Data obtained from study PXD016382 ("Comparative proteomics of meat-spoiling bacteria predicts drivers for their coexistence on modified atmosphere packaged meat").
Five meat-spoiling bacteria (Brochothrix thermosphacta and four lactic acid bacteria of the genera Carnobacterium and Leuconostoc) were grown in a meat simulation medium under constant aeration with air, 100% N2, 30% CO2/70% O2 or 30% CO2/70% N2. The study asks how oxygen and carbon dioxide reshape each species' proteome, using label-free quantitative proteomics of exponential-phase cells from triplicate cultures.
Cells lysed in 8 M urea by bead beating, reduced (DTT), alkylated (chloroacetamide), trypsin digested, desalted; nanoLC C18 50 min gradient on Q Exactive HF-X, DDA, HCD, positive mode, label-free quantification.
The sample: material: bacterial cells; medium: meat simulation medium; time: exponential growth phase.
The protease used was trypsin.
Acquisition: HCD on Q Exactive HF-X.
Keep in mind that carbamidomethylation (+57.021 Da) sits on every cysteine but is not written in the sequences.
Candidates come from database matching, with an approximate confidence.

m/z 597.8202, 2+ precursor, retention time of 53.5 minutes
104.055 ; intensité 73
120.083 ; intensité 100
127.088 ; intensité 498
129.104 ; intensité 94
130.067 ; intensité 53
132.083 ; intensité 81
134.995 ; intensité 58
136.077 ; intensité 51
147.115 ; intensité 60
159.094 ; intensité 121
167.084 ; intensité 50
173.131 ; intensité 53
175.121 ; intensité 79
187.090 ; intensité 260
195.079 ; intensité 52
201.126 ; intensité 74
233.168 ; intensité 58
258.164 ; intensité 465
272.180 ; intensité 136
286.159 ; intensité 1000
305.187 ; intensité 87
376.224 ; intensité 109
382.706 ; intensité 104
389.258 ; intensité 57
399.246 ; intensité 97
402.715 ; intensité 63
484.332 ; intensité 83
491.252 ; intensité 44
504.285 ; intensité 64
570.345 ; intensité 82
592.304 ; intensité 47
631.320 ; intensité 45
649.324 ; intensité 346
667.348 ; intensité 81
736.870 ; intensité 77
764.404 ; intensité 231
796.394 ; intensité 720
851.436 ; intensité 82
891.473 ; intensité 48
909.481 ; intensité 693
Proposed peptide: VWIFGTDASAK 0.99
Intensity explained: 63%; Backbone bonds with an ion: 8 of 10; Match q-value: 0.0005; Protein's organism: Brochothrix thermosphacta; Measured neutral mass: 1193.626 Da; Cleavage: one end was not made by the enzyme; Order not fixed by the main ion series: V1-W2, S9-A10
Peak assignments:
104.055 ; intensité 73 [?]
120.083 ; intensité 100 [imm F]
127.088 ; intensité 498 [?]
129.104 ; intensité 94 [y1-H2O]
130.067 ; intensité 53 [?]
132.083 ; intensité 81 [?]
134.995 ; intensité 58 [?]
136.077 ; intensité 51 [?]
147.115 ; intensité 60 [y1]
159.094 ; intensité 121 [imm W]
167.084 ; intensité 50 [?]
173.131 ; intensité 53 [?]
175.121 ; intensité 79 [?]
187.090 ; intensité 260 [?]
195.079 ; intensité 52 [?]
201.126 ; intensité 74 [y2-NH3]
233.168 ; intensité 58 [?]
258.164 ; intensité 465 [a2]
272.180 ; intensité 136 [?]
286.159 ; intensité 1000 [b2]
305.187 ; intensité 87 [y3]
376.224 ; intensité 109 [y4]
382.706 ; intensité 104 [?]
389.258 ; intensité 57 [?]
399.246 ; intensité 97 [b3]
402.715 ; intensité 63 [?]
484.332 ; intensité 83 [?]
491.252 ; intensité 44 [y5]
504.285 ; intensité 64 [?]
570.345 ; intensité 82 [?]
592.304 ; intensité 47 [y6]
631.320 ; intensité 45 [y7-H2O]
649.324 ; intensité 346 [y7]
667.348 ; intensité 81 [?]
736.870 ; intensité 77 [?]
764.404 ; intensité 231 [?]
796.394 ; intensité 720 [y8]
851.436 ; intensité 82 [?]
891.473 ; intensité 48 [y9-H2O]
909.481 ; intensité 693 [y9]